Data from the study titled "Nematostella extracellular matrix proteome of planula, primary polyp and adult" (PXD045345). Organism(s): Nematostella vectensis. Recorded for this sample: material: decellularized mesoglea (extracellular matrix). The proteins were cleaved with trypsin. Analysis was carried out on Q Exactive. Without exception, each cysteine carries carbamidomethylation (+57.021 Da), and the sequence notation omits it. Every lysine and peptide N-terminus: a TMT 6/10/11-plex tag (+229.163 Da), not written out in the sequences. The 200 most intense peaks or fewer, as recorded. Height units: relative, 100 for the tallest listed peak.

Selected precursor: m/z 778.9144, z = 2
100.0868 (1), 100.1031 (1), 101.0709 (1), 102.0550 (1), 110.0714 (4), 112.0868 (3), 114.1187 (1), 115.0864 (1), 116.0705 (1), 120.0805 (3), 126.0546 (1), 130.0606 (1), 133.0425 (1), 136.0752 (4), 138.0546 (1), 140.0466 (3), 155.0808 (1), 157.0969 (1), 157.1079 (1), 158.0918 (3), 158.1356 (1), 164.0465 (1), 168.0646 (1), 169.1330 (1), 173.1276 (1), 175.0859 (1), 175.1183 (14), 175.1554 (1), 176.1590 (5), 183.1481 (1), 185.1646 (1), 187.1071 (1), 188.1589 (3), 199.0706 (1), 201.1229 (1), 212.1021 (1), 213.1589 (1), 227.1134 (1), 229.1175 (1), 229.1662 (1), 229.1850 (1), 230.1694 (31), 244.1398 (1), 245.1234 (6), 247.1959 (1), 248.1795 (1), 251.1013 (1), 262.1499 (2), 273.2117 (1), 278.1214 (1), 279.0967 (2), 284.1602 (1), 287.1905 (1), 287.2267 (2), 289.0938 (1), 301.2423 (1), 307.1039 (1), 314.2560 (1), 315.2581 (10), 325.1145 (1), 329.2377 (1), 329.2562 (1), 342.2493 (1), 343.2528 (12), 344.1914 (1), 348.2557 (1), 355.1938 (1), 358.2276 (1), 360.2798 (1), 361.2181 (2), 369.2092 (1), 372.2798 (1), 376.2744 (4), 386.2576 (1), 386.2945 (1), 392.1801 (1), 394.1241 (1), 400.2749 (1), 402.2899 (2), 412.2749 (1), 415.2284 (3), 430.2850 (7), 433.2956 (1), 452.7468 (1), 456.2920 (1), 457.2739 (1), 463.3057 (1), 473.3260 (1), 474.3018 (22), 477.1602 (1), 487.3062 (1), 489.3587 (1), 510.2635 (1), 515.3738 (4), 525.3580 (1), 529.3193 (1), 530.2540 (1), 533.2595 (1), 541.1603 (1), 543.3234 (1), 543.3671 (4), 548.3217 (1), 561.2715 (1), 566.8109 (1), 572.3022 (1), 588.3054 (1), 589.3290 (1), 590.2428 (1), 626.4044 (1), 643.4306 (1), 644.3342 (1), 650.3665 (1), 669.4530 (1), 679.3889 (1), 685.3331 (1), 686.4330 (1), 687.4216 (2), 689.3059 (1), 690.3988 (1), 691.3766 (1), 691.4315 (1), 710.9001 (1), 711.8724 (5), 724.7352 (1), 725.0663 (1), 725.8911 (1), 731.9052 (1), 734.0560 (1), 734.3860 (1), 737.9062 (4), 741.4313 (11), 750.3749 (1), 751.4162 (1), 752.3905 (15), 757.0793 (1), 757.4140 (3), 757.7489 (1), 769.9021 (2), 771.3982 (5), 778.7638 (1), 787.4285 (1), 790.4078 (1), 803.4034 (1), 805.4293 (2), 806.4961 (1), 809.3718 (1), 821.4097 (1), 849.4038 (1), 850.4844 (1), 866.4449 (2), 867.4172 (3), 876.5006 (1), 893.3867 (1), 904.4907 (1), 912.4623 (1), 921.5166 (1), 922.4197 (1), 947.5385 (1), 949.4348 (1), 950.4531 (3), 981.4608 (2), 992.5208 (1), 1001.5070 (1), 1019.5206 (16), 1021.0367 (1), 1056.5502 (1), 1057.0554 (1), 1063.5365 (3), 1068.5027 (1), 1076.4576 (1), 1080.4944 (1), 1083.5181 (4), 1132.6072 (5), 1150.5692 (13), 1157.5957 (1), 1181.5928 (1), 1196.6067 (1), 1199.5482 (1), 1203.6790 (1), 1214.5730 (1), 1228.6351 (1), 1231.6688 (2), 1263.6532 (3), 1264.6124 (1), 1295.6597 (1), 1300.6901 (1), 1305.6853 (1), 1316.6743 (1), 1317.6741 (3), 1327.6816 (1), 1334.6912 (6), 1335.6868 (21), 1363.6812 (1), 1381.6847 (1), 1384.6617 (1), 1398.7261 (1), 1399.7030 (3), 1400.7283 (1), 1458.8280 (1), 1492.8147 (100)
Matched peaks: 175.1183 = y1 +R, 262.1499 = y2 +S, 361.2181 = y3 +V, 474.3018 = y4 +L, 589.3290 = y5 +D, 752.3905 = y6 +Y, 867.4172 = y7 +D, 1214.5730 = y10 +SLM(ox), 343.2528 = b1 +I, 430.2850 = b2 +S, 543.3671 = b3 +L, 690.3988 = b4 +M(ox), 805.4293 = b5 +D, 1083.5181 = b7 +YD, 1196.6067 = b8 +L, 1295.6597 = b9 +V, 157.1079 = y1-H2O, 158.0918 = y1-NH3, 244.1398 = y2-H2O, 245.1234 = y2-NH3, 344.1914 = y3-NH3, 456.2920 = y4-H2O, 457.2739 = y4-NH3, 572.3022 = y5-NH3, 734.3860 = y6-H2O, 849.4038 = y7-H2O, 950.4531 = y8-CH4SO, 1063.5365 = y9-CH4SO, 1150.5692 = y10-CH4SO, 412.2749 = b2-H2O, 525.3580 = b3-H2O, 626.4044 = b4-CH4SO, 741.4313 = b5-CH4SO, 904.4907 = b6-CH4SO, 1019.5206 = b7-CH4SO, 1132.6072 = b8-CH4SO, 1231.6688 = b9-CH4SO, 315.2581 = a1, 402.2899 = a2, 515.3738 = a3, 769.9021 = precursor-H2O 2+, 392.1801 = YDL internal, 394.1241 = DYD internal, 541.1603 = M(ox)DYD internal, 112.0868 = R-NH3 immonium, 136.0752 = Y immonium, 230.1694 = intact tag
Suggested sequence: ISLM(ox)DYDLVSR
Certainty: 99%
Calculated monoisotopic mass: 1555.8119 Da
Precursor mass error: +1.5 ppm
Precursor neutral mass: 1555.814 Da
Order not fixed by the main ion series: none